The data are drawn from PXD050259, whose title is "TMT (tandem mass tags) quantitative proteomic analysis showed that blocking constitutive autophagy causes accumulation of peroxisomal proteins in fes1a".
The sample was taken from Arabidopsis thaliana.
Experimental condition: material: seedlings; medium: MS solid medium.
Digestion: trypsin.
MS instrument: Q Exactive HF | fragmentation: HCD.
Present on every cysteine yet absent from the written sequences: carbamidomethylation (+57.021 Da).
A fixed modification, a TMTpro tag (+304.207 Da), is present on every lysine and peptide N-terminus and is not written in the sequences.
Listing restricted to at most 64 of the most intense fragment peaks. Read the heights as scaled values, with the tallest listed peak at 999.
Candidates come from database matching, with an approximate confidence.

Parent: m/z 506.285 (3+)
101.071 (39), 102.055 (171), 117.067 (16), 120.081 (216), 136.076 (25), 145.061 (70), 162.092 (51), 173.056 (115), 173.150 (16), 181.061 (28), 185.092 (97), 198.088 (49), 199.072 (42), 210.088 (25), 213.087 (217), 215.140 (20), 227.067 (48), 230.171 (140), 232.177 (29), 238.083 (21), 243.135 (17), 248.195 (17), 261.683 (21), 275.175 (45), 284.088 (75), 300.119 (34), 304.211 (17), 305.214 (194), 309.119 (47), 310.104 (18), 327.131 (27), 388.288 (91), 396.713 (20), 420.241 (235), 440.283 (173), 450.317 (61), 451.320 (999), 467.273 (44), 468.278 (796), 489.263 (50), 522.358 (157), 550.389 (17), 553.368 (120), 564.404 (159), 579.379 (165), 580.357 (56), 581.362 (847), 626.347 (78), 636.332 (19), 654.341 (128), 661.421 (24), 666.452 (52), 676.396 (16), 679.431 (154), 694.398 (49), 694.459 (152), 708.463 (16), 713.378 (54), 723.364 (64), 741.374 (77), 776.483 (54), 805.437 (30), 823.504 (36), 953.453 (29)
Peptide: N[Deamidated]SFSPDLK
Match probability: 90%
Elemental formula: C56[13C]14H111N11[15N]4O21 | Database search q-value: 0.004 | Neutral mass: 1515.833 Da
Ion assignments:
120.08  immonium F
300.12  int SPD
305.21  whole tag
420.24  b1
451.32  y1
489.26  b2-18
564.40  y2
626.35  a3
636.33  b3-18
654.34  b3
661.42  y3-18
679.43  y3
713.38  a4
723.36  b4-18
741.37  b4
776.48  y4
953.45  b6